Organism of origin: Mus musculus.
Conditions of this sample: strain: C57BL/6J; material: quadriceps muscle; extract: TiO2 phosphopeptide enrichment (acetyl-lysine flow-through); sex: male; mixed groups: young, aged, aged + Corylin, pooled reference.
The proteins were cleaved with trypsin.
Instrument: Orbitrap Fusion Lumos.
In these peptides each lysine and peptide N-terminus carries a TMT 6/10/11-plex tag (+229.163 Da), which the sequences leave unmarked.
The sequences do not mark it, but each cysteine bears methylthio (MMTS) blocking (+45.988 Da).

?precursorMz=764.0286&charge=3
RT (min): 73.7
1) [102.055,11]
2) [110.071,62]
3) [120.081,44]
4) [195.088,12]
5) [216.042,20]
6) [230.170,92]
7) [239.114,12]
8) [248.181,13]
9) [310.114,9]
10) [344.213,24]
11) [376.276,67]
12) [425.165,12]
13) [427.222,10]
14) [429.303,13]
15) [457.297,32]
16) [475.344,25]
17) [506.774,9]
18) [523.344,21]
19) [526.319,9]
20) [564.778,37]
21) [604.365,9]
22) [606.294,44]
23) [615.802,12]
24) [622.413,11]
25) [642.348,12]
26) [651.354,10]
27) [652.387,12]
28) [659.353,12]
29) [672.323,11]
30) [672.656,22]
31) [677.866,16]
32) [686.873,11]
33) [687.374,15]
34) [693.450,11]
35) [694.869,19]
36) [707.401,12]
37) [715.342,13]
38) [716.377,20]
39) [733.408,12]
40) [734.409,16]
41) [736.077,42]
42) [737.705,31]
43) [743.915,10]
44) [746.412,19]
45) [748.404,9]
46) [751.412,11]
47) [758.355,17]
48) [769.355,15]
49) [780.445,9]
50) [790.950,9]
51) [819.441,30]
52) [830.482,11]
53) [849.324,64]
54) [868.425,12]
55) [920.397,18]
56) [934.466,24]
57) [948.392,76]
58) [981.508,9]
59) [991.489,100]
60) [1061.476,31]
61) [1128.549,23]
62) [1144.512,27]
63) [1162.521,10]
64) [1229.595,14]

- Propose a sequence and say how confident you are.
    NICY(+79.97)VITHGDAKDQE - secure

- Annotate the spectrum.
  E immonium (102.06), H immonium (110.07), internal HG (195.09), Y(ph) immonium (216.04), intact tag (230.17), internal TH (239.11), internal HGD (310.11), b1 (344.21), a2 (429.30), b2 (457.30), y8^2 (564.78), b3 (606.29), internal DAKD (659.35), y4 (748.40), precursor-NH3^3 (758.36), y5 (819.44), b4 (849.32), a5 (920.40), y6 (934.47), b5 (948.39), y7 (991.49), b6 (1061.48), y8 (1128.55), b7-H2O (1144.51), b7 (1162.52), y9 (1229.60)